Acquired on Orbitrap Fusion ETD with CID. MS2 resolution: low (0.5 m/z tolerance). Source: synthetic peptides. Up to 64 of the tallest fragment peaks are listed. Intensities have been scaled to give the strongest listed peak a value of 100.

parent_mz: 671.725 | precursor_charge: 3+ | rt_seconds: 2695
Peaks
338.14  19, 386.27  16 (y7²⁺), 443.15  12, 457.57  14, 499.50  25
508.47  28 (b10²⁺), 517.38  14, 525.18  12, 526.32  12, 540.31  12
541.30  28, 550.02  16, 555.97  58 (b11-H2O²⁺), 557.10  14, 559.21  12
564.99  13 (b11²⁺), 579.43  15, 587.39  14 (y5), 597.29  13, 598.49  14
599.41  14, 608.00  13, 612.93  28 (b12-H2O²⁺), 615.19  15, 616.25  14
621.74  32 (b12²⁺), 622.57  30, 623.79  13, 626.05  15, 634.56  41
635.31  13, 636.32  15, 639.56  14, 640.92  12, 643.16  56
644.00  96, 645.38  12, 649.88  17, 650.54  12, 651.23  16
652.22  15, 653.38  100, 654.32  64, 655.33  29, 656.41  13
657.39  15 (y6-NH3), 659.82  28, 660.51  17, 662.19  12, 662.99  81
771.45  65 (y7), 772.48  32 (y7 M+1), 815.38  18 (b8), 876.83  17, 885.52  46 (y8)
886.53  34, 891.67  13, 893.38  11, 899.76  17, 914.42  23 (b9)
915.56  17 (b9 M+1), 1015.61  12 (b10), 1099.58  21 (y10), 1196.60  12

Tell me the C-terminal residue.
Lysine, symbol K.

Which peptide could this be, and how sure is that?
DVGSKTNLVTINPSIITLK - 0.99

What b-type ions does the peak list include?
b8, b9, b10, b11 and b12.

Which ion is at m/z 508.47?
The peak at m/z 508.47 comes from b10²⁺, that is, the first 10 residues (DVGSKTNLVT), charge 2+.

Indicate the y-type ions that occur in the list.
y5, y7, y8 and y10.